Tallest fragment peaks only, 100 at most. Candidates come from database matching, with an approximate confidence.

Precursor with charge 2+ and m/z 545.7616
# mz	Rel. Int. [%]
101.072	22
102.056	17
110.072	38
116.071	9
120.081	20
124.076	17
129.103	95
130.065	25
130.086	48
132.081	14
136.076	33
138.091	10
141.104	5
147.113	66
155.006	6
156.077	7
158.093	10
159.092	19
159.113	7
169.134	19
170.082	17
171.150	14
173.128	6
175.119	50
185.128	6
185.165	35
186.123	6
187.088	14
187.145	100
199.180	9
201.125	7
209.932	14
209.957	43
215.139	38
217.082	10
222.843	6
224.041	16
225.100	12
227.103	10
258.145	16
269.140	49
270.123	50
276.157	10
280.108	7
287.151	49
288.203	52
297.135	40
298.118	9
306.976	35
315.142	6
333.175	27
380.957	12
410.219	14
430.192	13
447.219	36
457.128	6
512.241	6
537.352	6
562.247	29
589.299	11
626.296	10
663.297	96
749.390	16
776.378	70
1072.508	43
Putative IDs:
1. QWLTDNGEK	99%
Modifications: none
Theoretical neutral mass: 1089.5091 Da
Precursor error: -0.4 ppm
Cleavages seen: 7 of 8
Protein match: Probable dual-specificity RNA methyltransferase RlmN (rlmN, O34617)
Location: 30-38
Protein's organism: Bacillus subtilis
Precursor neutral mass: 1089.509 Da
Stretches of unproven order: Q1-W2
Peaks accounted for:
- 101.072: a1+
- 102.056: Imm-E
- 129.103: y1-H2O+
- 130.086: y1-NH3+
- 147.113: y1+
- 159.092: Imm-W
- 258.145: y2-H2O+
- 276.157: y2+
- 287.151: a2+
- 297.135: b2-H2O+
- 298.118: b2-NH3+
- 315.142: b2+
- 333.175: y3+
- 410.219: b3-H2O+
- 430.192: y4-NH3+
- 447.219: y4+
- 512.241: b4-NH3+
- 562.247: y5+
- 626.296: b5-H2O+
- 663.297: y6+
- 776.378: y7+

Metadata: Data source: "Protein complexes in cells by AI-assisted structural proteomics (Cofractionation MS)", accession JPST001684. The sample material stems from Bacillus subtilis subsp. subtilis str. 168. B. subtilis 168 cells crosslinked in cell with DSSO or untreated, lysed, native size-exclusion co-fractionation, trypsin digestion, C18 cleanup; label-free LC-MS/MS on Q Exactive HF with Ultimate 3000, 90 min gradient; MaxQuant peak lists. Conditions of this sample: strain: 168. Protease for the digest: trypsin.